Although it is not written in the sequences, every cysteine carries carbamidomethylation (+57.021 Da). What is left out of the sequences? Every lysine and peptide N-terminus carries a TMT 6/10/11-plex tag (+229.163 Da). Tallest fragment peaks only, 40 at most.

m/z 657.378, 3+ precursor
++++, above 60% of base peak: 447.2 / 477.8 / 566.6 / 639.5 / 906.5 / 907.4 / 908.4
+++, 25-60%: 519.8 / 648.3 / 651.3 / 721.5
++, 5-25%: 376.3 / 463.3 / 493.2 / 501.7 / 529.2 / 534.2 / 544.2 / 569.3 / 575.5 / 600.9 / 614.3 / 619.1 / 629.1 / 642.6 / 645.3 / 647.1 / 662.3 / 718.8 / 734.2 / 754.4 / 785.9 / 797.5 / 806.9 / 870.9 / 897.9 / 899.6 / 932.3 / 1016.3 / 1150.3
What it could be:
1. GLETIASDVVSLASK, carrying a sodium ion in place of a proton (+21.982 Da) at an undetermined site [0.90]
Protein: Dihydrolipoyllysine-residue acetyltransferase component of pyruvate dehydrogenase complex, mitochondrial (Dlat, Q8BMF4); Residues: 528-542; Taxon: Mus musculus
Fragment matches: precursor-H2O³⁺ 651.3, b8²⁺ 519.8, y12²⁺ 721.5, b10²⁺ 619.1, b13²⁺ 754.4, y1 376.3, b3 529.2, y3 534.2, y2 463.3, b12²⁺ 718.8, y13²⁺ 785.9, y10²⁺ 614.3, b9²⁺ 569.3

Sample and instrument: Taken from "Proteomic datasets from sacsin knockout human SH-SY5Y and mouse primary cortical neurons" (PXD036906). The sample material stems from Mus musculus. Enzyme used for proteolysis: trypsin. For these spectra the fragmentation method was CID. Expect fragment mass errors of up to 0.5 m/z.